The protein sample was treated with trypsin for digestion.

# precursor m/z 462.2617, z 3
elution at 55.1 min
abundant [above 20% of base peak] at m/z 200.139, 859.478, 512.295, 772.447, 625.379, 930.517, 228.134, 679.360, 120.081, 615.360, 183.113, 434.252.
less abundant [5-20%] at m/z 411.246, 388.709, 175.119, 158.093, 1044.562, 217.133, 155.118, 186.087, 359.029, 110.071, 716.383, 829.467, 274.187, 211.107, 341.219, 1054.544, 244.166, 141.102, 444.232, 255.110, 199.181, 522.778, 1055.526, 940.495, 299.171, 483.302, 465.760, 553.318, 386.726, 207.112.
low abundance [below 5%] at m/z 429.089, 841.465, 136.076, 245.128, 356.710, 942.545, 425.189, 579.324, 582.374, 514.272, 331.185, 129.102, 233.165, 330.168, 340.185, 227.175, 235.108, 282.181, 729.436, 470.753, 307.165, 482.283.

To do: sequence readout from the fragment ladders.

For precursor m/z 462.2617 and charge 3+: neutral mass 1383.763 Da.

y fragments, read from the C-terminus, starting with one water and one proton (19.018):
y1 175.119: +156.101 = R
y2 274.187: +99.068 = V
y3 411.246: +137.059 = H
y4 512.295: +101.049 = T
y5 625.379: +113.084 = L/I
y6 772.447: +147.068 = F
y7 859.478: +87.031 = S
y8 930.517: +71.039 = A
y9 1044.562: +114.045 = N
Interval from the last y ion to the full peptide (MH+): 340.21 = a gap, not read here

The b series goes from the N-terminus, and its starting value is a proton (1.007):
b2 228.134: +227.127 = a gap, perhaps A + R, or L/I + N, or Q + V
b3 341.219: +113.085 = L/I

What the steps support is <gap 227.127>LNASFLTHVR; they leave the rest open. Leu and Ile weigh the same, so both are written L.

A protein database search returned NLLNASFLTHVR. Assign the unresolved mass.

227.127 = NL (calculated 227.127)
Its calculated mass is 1383.762 Da, and the precursor gives 1383.763.

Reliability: 0.99
Interpreted peaks: 175.119 y(1) +R, 274.187 y(2) +V, 411.246 y(3) +H, 512.295 y(4) +T, 625.379 y(5) +L, 772.447 y(6) +F, 386.726 y(6)^2, 859.478 y(7) +S, 930.517 y(8) +A, 465.760 y(8)^2, 1044.562 y(9) +N, 522.778 y(9)^2, 579.324 y(10)^2 +L, 228.134 b(2) +NL, 341.219 b(3) +L, 158.093 y(1)-NH3, 841.465 y(7)-H2O, 514.272 y(9)-NH3^2, 211.107 b(2)-NH3, 200.139 a(2), 186.087 int(NA), 199.181 int(LL-CO), 207.112 int(SF-CO), 227.175 int(LL), 235.108 int(SF), 299.171 int(LNA), 110.071 imm. H, 120.081 imm. F